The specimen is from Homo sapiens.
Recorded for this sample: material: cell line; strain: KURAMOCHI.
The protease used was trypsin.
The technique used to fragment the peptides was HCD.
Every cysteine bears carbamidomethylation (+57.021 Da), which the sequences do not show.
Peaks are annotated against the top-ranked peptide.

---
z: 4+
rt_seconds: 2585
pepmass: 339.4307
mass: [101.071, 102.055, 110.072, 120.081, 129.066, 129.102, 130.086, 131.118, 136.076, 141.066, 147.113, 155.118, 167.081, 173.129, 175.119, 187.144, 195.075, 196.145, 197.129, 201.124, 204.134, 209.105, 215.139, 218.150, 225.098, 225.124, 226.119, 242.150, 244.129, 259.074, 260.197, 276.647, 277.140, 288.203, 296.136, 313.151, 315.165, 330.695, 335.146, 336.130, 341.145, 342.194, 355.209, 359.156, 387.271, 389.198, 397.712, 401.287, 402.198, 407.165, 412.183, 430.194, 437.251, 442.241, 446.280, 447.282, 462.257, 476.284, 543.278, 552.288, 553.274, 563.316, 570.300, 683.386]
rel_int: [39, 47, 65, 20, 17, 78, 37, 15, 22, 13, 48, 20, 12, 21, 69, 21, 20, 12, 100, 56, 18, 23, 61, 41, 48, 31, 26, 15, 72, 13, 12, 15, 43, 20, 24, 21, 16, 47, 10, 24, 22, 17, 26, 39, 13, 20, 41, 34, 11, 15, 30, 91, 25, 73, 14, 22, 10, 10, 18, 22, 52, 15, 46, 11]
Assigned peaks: 147.11 is y1, 218.15 is y2, 355.21 is y3, 442.24 is y4, 570.30 is y5, 683.39 is y6, 342.19 is y6 2+, 244.13 is b2, 359.16 is b3, 430.19 is b4, 543.28 is b5, 129.10 is y1-H2O, 130.09 is y1-NH3, 201.12 is y2-NH3, 552.29 is y5-H2O, 553.27 is y5-NH3, 276.65 is y5-H2O 2+, 277.14 is y5-NH3 2+, 397.71 is y7-H2O 2+, 226.12 is b2-H2O, 341.15 is b3-H2O, 412.18 is b4-H2O, 402.20 is a4, 209.11 is internal HA, 225.10 is internal SH, 242.15 is internal LQ, 296.14 is internal SHA, 101.07 is immonium Q, 102.06 is immonium E, 110.07 is immonium H
Peptide matches:
* KDDALELQSHAK [near certain, 99%]
PTMs: none
Precursor mass error: +3.6 ppm
Backbone bonds with an ion: 10 of 11
Order not fixed by the main ion series: K1-D2